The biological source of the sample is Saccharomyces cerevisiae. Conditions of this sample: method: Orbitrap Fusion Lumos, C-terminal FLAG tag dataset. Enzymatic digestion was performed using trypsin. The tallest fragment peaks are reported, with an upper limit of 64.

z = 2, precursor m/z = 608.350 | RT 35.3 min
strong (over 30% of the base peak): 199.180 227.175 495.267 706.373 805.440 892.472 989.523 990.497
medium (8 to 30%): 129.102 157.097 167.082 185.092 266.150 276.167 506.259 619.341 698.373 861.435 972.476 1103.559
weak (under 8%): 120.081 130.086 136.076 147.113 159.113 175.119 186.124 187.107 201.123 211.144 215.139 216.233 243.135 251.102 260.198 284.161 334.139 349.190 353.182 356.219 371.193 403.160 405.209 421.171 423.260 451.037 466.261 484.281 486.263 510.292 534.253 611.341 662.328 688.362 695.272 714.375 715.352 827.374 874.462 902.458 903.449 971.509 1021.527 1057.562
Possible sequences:
#1 ILPSVSLTETR (0.99)
Mods: none | Formula: C53H94N14O18 | Monoisotopic mass: 1214.6871 Da | Explained intensity: 69% | Cleavages seen: 9 of 10 | Source protein: Importin beta-like protein KAP120 (KAP120, Q02932) | Location: 585-595 | Organism: Saccharomyces cerevisiae | Measured neutral mass: 1214.685 Da
Fragment ions: 157.097 [internal PS-CO] | 159.113 [internal SV-CO] | 167.082 [internal PS-H2O] | 175.119 [y1] | 185.092 [internal PS] | 187.107 [internal SV] | 199.180 [a2] | 201.123 [internal SL] | 211.144 [internal LP] | 215.139 [internal LT] | 227.175 [b2] | 266.150 [internal PSV-H2O] | 276.167 [y2] | 284.161 [internal PSV] | 371.193 [internal PSVS] | 405.209 [y3] | 486.263 [y9-H2O^2] | 495.267 [y9^2] | 506.259 [y4] | 619.341 [y5] | 688.362 [y6-H2O] | 706.373 [y6] | 805.440 [y7] | 874.462 [y8-H2O] | 892.472 [y8] | 971.509 [y9-H2O] | 989.523 [y9]
Looks chimeric with: ILEYSTSYLK (2+), giving 147.113 [y1] | 260.198 [y2] | 356.219 [b3] | 423.260 [y3] | 510.292 [y4] | 611.341 [y5] | 698.373 [y6] | 861.435 [y7] | 1103.559 [y9]